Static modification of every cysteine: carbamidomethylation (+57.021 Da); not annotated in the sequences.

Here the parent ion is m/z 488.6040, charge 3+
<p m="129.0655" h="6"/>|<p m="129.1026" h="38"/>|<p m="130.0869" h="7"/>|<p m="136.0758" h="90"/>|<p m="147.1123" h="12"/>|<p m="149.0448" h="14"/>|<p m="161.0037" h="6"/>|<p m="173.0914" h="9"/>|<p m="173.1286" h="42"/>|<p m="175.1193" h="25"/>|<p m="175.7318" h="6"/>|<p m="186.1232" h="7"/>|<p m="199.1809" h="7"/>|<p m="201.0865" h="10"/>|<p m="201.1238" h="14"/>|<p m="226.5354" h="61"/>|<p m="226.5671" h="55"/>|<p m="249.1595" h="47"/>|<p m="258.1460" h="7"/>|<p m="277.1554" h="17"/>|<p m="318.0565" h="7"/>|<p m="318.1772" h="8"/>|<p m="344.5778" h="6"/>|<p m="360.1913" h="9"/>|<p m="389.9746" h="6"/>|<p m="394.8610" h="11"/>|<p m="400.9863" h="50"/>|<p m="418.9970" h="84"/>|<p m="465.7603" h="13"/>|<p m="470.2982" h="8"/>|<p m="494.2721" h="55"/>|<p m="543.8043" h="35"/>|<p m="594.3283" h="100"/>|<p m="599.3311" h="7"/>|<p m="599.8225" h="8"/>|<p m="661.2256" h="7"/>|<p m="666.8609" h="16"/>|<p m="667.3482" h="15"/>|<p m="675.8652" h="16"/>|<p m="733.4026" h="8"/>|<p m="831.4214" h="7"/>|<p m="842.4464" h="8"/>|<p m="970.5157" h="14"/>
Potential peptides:
1. LYTVGAGTQEIRR 99%
Modified residues: none
Chemical formula: C63H106N20O20
Monoisotopic mass: 1462.7892 Da
Precursor mass error: +0.6 ppm
Backbone bonds with an ion: 6 of 12
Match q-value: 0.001
Observed mass: 1462.790 Da
Peak identities:
129.07 internal-GA
136.08 imm. Y
173.13 internal-TV-CO
175.12 y1
201.12 internal-TV
249.16 a2
258.15 internal-TVG
277.16 b2
360.19 b3-H2O
465.76 y8++
494.27 y9++
543.80 y10++
594.33 y11++
666.86 y12-H2O++
667.35 y12-NH3++
675.87 y12++
842.45 y7-NH3
970.52 y9-NH3

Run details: Organism(s): Fomitopsis pinicola. Protease: trypsin. Mass spectrometer: Orbitrap Exploris 480.